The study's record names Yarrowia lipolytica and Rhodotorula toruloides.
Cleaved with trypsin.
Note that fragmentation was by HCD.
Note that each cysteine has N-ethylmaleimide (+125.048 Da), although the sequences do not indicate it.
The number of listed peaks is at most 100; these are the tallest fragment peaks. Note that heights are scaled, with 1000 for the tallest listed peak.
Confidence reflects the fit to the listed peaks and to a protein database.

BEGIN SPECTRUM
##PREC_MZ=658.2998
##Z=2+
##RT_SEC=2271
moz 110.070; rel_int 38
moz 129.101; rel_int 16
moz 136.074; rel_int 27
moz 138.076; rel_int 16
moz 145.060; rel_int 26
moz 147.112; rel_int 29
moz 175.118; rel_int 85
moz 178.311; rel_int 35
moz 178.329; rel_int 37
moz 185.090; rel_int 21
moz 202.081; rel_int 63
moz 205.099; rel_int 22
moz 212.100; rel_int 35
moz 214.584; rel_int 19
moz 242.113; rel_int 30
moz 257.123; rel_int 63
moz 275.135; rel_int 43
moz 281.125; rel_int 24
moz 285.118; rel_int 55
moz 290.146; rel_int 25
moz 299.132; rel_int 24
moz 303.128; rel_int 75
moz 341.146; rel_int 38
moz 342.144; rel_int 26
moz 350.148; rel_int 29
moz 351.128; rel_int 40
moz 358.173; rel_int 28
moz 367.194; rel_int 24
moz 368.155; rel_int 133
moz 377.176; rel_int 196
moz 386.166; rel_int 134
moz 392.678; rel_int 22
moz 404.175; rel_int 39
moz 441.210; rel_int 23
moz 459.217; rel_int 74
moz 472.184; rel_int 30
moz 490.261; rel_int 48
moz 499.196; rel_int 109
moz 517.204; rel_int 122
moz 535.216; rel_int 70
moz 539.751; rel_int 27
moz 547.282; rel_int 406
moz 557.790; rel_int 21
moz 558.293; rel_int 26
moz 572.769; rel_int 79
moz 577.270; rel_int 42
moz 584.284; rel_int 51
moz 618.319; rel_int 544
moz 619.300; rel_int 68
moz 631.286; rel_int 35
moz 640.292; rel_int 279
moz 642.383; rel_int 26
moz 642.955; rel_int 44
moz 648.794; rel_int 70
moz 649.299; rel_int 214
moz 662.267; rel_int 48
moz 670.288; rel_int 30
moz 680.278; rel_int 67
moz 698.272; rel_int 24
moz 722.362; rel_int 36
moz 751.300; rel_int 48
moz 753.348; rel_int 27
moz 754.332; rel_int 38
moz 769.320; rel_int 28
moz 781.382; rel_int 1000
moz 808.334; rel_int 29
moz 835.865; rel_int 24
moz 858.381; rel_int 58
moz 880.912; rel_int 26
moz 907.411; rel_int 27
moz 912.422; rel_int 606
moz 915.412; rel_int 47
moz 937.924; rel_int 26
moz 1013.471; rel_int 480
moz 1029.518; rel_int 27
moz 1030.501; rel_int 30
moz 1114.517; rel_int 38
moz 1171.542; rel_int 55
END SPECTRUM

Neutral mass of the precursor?
Mass (neutral) 1314.585 Da, computed as (m/z − 1.00728) × 2.

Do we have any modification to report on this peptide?
None to report.

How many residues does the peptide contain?
Residue count: 13.

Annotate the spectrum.
175.12: y1 +R; 290.15: y2 +D; 377.18: y3 +S; 490.26: y4 +I; 547.28: y5 +G; 618.32: y6 +A; 781.38: y7 +Y; 912.42: y8 +M; 1013.47: y9 +T; 1114.52: y10 +T; 1171.54: y11 +G; 145.06: b2 +SG; 202.08: b3 +G; 303.13: b4 +T; 404.18: b5 +T; 535.22: b6 +M; 698.27: b7 +Y; 769.32: b8 +A; 577.27: y11-H2O++; 285.12: b4-H2O; 386.17: b5-H2O; 517.20: b6-H2O; 751.30: b8-H2O; 808.33: b9-H2O; 275.14: a4; 670.29: a7; 649.30: p-H2O++; 136.07: imm(Y)

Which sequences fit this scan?
SGGTTMYAGISDR (prob. 99%)

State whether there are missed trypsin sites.
It has none.

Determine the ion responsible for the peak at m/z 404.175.
m/z 404.175: b5, the first 5 residues (SGGTT), charge 1+.

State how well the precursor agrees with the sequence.
Calc. m/z 658.3010, error -1.8 ppm.